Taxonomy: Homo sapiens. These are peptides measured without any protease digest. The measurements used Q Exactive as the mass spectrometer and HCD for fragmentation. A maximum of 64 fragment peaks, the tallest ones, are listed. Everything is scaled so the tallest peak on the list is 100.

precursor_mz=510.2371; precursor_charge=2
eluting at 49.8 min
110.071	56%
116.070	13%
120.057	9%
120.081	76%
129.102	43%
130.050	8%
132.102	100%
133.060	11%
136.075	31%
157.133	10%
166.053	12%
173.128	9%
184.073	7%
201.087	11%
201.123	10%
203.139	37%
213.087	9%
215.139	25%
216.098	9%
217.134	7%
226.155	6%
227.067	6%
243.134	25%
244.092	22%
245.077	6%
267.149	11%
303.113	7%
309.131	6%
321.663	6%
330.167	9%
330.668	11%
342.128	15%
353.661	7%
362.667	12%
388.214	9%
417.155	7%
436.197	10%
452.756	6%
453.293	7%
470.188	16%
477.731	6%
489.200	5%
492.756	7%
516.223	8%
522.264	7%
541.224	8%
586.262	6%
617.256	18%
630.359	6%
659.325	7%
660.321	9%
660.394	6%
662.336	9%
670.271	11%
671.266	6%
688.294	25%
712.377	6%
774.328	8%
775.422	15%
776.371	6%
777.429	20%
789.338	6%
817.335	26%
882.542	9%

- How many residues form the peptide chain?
  Number of residues: 9.

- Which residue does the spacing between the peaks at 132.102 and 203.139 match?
  The gap is 71.037, which matches alanine (A), residue mass 71.037.

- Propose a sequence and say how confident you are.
  FPDEQAEAL - 99%

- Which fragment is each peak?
  - Imm-F, 120.081
- y1+, 132.102
- y2+, 203.139
- a2+, 217.134
- internal PDE, 342.128
- internal PDEQ, 470.188
- b4+, 489.200
- internal PDEQA, 541.224
- b5+, 617.256
- y6+, 660.321
- internal PDEQAE, 670.271
- b6-NH3+, 671.266
- b6+, 688.294
- a7+, 789.338
- b7+, 817.335

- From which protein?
  Lon protease homolog, mitochondrial (LONP1, P36776), residues 947 to 955.

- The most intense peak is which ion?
  What appears at m/z 132.102 is y1+, namely the last residue (L), charge 1+.

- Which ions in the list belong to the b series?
  b4, b5, b6 and b7.